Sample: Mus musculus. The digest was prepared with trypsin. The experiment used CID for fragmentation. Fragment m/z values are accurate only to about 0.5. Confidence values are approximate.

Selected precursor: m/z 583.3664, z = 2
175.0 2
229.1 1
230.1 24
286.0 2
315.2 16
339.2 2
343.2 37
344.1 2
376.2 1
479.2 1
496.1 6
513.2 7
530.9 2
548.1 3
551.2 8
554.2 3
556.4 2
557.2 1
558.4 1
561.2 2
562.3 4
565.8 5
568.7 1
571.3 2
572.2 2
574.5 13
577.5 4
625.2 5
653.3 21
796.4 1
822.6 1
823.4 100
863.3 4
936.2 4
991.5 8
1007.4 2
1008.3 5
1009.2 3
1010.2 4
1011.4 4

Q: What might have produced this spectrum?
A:
* [TMT6plex]-LPNVPLQR	0.98

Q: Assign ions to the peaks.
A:
- 175.0: y1
- 315.2: a1
- 343.2: b1
- 496.1: y4-NH3
- 513.2: y4
- 554.2: b3
- 574.5: prec-H2O²⁺
- 653.3: b4
- 823.4: y7
- 991.5: b7

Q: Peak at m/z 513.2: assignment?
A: m/z 513.2: y4, the last 4 residues (PLQR), charge 1+.

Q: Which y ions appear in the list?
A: y1, y4 and y7.